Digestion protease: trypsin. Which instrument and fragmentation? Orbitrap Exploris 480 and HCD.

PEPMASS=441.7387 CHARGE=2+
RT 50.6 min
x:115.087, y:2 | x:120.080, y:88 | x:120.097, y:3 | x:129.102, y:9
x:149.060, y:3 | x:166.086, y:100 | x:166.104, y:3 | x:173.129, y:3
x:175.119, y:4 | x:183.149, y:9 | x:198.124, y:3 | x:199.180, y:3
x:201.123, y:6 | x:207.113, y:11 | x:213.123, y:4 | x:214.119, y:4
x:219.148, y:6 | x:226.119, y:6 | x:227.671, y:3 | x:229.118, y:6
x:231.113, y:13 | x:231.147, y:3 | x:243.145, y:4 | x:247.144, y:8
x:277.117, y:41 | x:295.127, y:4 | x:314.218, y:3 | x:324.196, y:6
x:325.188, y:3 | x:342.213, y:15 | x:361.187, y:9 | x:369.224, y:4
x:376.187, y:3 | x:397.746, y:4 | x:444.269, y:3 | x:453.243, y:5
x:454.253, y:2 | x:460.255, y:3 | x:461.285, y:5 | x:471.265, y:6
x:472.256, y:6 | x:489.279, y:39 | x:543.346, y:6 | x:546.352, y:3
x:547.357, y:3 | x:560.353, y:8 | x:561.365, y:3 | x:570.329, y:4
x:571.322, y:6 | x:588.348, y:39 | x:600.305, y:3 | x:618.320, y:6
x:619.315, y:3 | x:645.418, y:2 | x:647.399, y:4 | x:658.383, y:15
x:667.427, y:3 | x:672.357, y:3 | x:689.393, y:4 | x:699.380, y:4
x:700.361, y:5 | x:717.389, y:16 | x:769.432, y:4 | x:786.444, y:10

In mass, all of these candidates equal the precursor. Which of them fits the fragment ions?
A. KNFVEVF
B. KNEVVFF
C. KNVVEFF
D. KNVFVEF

D - KNVFVEF. Matched ions (b and y): 5 for A, 5 for B, 5 for C and 7 for D.

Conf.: almost certain
What each peak is:
120.080	imm. F
166.086	y1
201.123	int(VE-CO)
214.119	int(NV)
219.148	int(VF-CO)
226.119	b2-NH3
229.118	int(VE)
243.145	b2
247.144	int(VF)
277.117	y2-H2O
295.127	y2
314.218	a3
325.188	b3-NH3
342.213	b3
361.187	int(NVF)
376.187	y3-H2O
460.255	int(NVFV)
461.285	a4
471.265	b4-H2O
472.256	b4-NH3
489.279	b4
560.353	a5
571.322	b5-NH3
588.348	b5
689.393	a6
699.380	b6-H2O
700.361	b6-NH3
717.389	b6